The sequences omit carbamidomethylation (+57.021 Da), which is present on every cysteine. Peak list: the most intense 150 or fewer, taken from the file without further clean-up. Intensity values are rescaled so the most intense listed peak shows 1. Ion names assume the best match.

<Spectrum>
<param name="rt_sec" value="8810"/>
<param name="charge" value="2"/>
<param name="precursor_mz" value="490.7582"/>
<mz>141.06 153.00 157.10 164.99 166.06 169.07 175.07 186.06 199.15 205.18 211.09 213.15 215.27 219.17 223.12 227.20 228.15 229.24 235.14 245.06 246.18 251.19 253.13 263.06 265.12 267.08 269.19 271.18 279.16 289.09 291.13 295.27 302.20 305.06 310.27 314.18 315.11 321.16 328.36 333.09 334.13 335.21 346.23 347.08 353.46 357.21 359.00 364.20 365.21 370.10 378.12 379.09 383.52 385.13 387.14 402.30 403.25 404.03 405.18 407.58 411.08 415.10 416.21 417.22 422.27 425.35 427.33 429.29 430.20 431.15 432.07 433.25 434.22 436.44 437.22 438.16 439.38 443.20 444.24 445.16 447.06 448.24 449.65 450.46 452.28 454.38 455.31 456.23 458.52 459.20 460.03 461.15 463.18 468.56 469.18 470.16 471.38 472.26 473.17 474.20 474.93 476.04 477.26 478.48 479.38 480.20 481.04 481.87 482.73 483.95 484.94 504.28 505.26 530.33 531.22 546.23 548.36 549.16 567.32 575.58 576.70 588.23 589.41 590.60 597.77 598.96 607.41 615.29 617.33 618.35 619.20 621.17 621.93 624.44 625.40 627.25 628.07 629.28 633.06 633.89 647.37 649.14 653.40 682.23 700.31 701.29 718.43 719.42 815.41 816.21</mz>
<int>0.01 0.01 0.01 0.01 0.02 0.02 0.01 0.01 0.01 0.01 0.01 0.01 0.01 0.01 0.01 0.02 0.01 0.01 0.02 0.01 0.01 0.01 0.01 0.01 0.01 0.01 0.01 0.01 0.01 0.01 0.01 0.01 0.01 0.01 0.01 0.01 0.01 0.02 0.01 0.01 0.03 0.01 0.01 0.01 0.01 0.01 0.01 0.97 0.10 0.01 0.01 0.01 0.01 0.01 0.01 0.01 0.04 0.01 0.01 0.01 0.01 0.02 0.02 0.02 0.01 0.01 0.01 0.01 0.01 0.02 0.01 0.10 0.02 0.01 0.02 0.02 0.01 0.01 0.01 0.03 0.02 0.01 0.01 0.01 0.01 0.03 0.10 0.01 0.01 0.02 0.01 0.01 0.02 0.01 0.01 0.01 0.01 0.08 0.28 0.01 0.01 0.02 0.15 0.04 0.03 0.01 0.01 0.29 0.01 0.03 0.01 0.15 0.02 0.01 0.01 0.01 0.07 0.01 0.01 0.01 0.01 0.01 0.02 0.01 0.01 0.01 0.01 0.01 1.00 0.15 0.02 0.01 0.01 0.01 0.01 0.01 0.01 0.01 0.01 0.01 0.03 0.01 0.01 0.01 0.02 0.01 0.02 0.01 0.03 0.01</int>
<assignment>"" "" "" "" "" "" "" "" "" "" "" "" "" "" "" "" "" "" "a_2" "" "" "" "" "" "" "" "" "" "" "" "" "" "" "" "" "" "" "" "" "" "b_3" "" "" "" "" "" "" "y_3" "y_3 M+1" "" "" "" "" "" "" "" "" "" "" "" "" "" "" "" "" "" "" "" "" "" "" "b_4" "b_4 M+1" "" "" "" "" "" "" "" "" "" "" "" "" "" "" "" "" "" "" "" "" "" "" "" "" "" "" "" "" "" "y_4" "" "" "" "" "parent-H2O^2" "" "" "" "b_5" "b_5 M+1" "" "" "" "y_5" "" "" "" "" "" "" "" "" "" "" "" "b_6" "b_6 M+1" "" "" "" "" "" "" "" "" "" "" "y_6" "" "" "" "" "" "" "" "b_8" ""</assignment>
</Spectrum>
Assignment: DFAVAIPTF (near certain)
Modifications: none | Formula: C48H69N9O13 | Precursor mass error: +0.4 ppm | Intensity explained: 63% | Protein: Collagen alpha-3(VI) chain (COL6A3, P12111) | Measured neutral mass: 979.502 Da | Termini: one end was not made by the enzyme | Stretches of unproven order: D1-A3, P7-T8

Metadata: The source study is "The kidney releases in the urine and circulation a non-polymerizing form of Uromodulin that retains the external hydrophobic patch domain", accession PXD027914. Organism(s): Homo sapiens. Conditions of this sample: method: Orbitrap Fusion Lumos, chymotrypsin digest, CID. Proteins were proteolysed with chymotrypsin. Peptides were fragmented with CID. The fragment scans are low resolution (about ±0.5 m/z).